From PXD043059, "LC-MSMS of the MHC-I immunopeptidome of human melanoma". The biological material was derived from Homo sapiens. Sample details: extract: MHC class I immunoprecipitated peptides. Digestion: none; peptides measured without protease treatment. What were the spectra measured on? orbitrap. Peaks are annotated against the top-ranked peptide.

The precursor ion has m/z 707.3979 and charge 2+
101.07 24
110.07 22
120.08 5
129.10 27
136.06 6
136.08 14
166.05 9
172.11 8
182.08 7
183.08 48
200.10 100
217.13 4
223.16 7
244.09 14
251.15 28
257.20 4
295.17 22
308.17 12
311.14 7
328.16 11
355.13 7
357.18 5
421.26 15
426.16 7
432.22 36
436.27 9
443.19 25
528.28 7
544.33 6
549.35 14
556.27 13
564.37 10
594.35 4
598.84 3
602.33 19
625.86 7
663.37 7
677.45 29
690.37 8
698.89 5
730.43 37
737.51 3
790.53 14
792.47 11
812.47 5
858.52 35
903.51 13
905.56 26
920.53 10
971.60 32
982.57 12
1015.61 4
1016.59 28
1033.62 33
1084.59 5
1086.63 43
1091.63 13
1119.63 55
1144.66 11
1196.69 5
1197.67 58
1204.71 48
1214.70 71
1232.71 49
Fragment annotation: {"b(2)+": 200.10, "y(10)+": 1214.70, "y(10)-NH3+": 1197.67, "b(10)+": 1119.63, "b(11)+": 1232.71, "b(2)-NH3+": 183.08, "a(11)+": 1204.71, "y(9)+": 1086.63, "y(6)+": 730.43, "y(3)+": 432.22, "y(7)+": 858.52, "y(8)+": 971.60, "internal LH": 251.15, "b(4)+": 443.19, "immonium Q": 101.07, "immonium H": 110.07, "y(2)+": 295.17, "y(5)+": 602.33, "y(7)-NH3++": 421.26, "internal QD": 244.09, "immonium Y": 136.08, "a(10)+": 1091.63, "b(5)+": 556.27, "internal GLH": 308.17, "b(9)+": 982.57, "b(3)+": 328.16, "internal KGLH": 436.27, "a(2)+": 172.11, "b(3)-NH3+": 311.14, "y(1)+": 182.08, "a(5)+": 528.28, "internal LH-CO": 223.16, "y(11)-NH3++": 663.37, "b(4)-NH3+": 426.16, "precursor-NH3++": 698.89, "b(7)+": 812.47, "internal QDL": 357.18, "y(10)-H2O+": 1196.69, "internal KK": 257.20, "y(10)-H2O++": 598.84}
Sequence: AQQDLKKGLHLY (secure, 99%)
Modifications: none
Molecular formula: C64H104N18O18
Calculated mass: 1412.7776 Da
Precursor mass error: +2.6 ppm
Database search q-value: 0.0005
Organism: Homo sapiens
Order taken from the database: A1-Q2, G8-L9